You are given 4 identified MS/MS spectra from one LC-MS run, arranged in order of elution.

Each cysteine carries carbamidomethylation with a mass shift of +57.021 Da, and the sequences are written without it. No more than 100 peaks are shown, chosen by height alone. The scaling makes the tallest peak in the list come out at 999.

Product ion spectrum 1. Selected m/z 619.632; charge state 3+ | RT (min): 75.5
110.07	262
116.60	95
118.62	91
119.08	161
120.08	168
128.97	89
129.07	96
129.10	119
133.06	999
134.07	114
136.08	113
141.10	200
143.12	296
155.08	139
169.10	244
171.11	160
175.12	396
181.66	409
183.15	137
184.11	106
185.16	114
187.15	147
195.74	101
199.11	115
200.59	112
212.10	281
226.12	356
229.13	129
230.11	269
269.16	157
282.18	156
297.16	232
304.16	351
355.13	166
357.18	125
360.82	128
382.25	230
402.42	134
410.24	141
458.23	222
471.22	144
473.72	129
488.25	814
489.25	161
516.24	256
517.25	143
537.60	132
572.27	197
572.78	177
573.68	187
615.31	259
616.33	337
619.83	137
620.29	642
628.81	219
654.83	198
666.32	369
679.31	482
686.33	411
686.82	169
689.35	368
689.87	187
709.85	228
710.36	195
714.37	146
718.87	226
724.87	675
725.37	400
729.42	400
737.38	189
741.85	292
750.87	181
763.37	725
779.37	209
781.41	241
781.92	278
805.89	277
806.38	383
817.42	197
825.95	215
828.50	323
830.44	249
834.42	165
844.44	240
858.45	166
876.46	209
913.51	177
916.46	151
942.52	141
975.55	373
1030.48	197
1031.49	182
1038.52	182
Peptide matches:
* GATQQDLLDHVVM[+15.9949]EER (high, 99%)
Assignments: 110.07 imm H, 129.07 b(2), 175.12 y(1), 212.10 b(3)-H2O, 230.11 b(3), 304.16 y(2), 458.23 y(7)++, 516.24 y(4)-CH4SO, 572.27 y(9)++, 615.31 y(5)-CH4SO, 628.81 y(10)++, 679.31 y(5), 686.33 y(11)++, 741.85 y(12)-NH3++, 805.89 y(13)-NH3++, 1030.48 y(8), 1031.49 y(8) isotope
Probable co-eluting peptide: AGPALACGNAFVLKPSER/3 at m/z 619.99, with 226.12 b(3), 297.16 b(4), 410.24 b(5), 488.25 y(4), 828.50 y(7)

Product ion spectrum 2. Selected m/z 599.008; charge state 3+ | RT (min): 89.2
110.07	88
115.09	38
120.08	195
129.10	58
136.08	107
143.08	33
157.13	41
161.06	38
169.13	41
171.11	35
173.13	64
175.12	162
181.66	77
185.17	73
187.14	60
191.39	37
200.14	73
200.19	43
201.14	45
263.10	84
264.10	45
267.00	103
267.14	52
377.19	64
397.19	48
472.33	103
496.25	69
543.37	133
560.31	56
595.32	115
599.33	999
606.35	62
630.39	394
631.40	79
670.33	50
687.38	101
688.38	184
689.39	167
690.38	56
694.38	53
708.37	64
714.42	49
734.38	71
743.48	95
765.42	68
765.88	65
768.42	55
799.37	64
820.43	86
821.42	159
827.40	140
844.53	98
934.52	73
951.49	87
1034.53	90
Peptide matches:
* VSTHAVVAGETLSALALR (high, 99%)
Assignments: 110.07 imm H, 175.12 y(1), 472.33 y(4), 496.25 b(5), 543.37 y(5), 595.32 b(6), 630.39 y(6), 631.40 y(6) isotope, 694.38 b(7), 743.48 y(7), 765.42 b(8), 844.53 y(8), 951.49 b(10), 1034.53 b(11)-H2O

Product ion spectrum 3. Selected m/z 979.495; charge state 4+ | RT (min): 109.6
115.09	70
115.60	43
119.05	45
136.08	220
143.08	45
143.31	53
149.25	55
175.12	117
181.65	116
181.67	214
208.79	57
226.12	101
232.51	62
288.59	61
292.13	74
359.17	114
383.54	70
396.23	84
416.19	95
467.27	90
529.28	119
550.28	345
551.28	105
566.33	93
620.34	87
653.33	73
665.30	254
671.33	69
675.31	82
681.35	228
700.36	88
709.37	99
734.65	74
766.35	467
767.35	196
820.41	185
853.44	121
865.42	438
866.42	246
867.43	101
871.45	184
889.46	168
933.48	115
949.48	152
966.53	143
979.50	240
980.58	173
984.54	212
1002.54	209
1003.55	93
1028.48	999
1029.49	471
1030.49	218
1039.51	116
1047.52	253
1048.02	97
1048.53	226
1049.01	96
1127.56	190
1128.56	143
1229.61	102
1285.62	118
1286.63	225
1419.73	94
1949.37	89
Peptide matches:
* LATGSTGTTVLPFNGLYQPQGLAVDGAGTVYVTDFNNR (fairly high, 90%)
Assignments: 136.08 imm Y, 175.12 y(1), 226.12 internal QP, 359.17 internal PFN, 396.23 internal PQGL, 416.19 internal PFNG, 467.27 internal PQGLA, 529.28 internal PFNGL, 550.28 y(4), 551.28 y(4) isotope, 566.33 internal PQGLAV, 665.30 y(5), 671.33 b(8)-H2O, 766.35 y(6), 767.35 y(6) isotope, 865.42 y(7), 866.42 y(7) isotope, 867.43 y(7) 2nd isotope, 871.45 b(10)-H2O, 979.50 precursor++++, 984.54 b(11)-H2O, 1002.54 b(11), 1003.55 b(11) isotope, 1028.48 y(8), 1029.49 y(8) isotope, 1030.49 y(8) 2nd isotope, 1047.52 y(20)++, 1048.02 y(20)++ isotope, 1127.56 y(9), 1128.56 y(9) isotope, 1285.62 y(11)

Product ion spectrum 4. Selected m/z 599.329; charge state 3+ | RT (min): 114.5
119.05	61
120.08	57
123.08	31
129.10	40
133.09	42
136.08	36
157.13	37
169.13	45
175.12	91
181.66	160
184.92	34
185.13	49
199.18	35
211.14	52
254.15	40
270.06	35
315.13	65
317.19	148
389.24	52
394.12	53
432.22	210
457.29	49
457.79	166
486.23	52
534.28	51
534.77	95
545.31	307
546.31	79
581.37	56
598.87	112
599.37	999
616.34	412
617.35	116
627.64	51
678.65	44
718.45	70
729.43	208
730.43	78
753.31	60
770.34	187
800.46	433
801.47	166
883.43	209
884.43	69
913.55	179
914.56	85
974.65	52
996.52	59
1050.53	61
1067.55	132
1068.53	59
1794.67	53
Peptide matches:
* AGADGLGNNLLALAIDAAR (high, 99%)
Assignments: 157.13 internal LA-CO, 175.12 y(1), 185.13 internal LA, 315.13 b(4), 317.19 y(3), 432.22 y(4), 457.29 y(9)++, 545.31 y(5), 546.31 y(5) isotope, 616.34 y(6), 617.35 y(6) isotope, 729.43 y(7), 753.31 b(9)-NH3, 770.34 b(9), 800.46 y(8), 801.47 y(8) isotope, 883.43 b(10), 884.43 b(10) isotope, 913.55 y(9), 996.52 b(11), 1050.53 b(12)-NH3, 1067.55 b(12)

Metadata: organism=Mycobacterium tuberculosis H37Rv. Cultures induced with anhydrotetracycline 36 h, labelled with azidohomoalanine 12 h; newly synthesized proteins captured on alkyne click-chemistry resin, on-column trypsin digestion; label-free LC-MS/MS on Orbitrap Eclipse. Digestion protease: trypsin. The mass spectrometer used for acquisition was Orbitrap Eclipse.